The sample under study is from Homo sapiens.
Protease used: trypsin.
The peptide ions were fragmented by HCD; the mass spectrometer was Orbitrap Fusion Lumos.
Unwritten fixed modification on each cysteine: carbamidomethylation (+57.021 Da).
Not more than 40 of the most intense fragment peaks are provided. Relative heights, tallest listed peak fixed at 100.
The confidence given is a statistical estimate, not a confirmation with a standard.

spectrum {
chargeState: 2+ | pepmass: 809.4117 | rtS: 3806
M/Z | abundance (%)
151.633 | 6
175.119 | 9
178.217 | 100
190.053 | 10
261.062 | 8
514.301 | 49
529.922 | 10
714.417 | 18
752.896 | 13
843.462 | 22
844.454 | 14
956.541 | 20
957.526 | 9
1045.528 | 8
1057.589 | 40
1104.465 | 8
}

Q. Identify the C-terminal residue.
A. Arginine, R.

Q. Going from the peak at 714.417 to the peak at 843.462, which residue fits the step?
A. The spacing comes out at 129.045. That corresponds to glutamate (E), residue mass 129.043.

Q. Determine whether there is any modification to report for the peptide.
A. Yes, record acetylation on the N-terminus, oxidation on M1 and a diglycine remnant of ubiquitin on K3.

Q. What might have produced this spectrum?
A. (+42.01)-M(+15.99)EK(+114.04)TLETVPLER
Match probability: 99%

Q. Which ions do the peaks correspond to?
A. 175.119 = y1, 514.301 = y4, 714.417 = y6, 843.462 = y7, 956.541 = y8, 1057.589 = y9, 190.053 = b1

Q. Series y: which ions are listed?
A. y1, y4, y6, y7, y8 and y9.